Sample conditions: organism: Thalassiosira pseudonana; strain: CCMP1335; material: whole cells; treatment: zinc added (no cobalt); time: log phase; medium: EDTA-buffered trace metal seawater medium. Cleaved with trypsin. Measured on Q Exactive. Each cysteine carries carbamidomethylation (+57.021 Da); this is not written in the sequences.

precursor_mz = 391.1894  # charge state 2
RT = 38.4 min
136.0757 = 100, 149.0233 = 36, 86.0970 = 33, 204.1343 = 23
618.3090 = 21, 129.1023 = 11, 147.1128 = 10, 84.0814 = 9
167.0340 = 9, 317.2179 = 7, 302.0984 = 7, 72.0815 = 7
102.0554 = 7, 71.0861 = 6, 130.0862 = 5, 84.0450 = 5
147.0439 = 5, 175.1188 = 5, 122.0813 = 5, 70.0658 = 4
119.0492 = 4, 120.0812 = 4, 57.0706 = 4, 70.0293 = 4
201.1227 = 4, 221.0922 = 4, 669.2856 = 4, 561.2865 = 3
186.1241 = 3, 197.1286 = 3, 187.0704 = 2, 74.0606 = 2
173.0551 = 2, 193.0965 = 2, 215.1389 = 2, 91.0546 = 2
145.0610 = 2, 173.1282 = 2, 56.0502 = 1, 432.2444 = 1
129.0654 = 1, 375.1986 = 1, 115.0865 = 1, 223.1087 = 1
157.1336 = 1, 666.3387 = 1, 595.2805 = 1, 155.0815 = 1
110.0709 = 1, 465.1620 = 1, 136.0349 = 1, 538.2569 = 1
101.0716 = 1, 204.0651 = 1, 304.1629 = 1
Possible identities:
  YGEDLGK | 99%
Formula: C34H52N8O13 | Theoretical neutral mass: 780.3654 Da | Precursor error: -1.5 ppm | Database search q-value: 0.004 | Source protein: DnaJ-like protein C11 C-terminal domain-containing protein (PHATR_44121, B5Y5E7) | Residues: 471-477 | Order taken from the database: none
Assigned peaks:
136.0757 = 100 Y immonium, 149.0233 = 36 ?, 86.0970 = 33 L/I immonium, 204.1343 = 23 y2
618.3090 = 21 y6, 129.1023 = 11 y1-H2O, 147.1128 = 10 y1, 84.0814 = 9 K-NH3 immonium
167.0340 = 9 ?, 317.2179 = 7 y3, 302.0984 = 7 internal GED, 72.0815 = 7 ?
102.0554 = 7 E immonium, 71.0861 = 6 ?, 130.0862 = 5 y1-NH3, 84.0450 = 5 E-H2O immonium
147.0439 = 5 ?, 175.1188 = 5 ?, 122.0813 = 5 ?, 70.0658 = 4 ?
119.0492 = 4 ?, 120.0812 = 4 ?, 57.0706 = 4 ?, 70.0293 = 4 ?
201.1227 = 4 ?, 221.0922 = 4 b2, 669.2856 = 4 ?, 561.2865 = 3 y5
186.1241 = 3 y2-H2O, 197.1286 = 3 ?, 187.0704 = 2 internal GE, 74.0606 = 2 ?
173.0551 = 2 ?, 193.0965 = 2 a2, 215.1389 = 2 ?, 91.0546 = 2 ?
145.0610 = 2 ?, 173.1282 = 2 ?, 56.0502 = 1 ?, 432.2444 = 1 y4
129.0654 = 1 ?, 375.1986 = 1 ?, 115.0865 = 1 ?, 223.1087 = 1 ?
157.1336 = 1 ?, 666.3387 = 1 ?, 595.2805 = 1 ?, 155.0815 = 1 ?
110.0709 = 1 ?, 465.1620 = 1 b4, 136.0349 = 1 ?, 538.2569 = 1 ?
101.0716 = 1 ?, 204.0651 = 1 ?, 304.1629 = 1 ?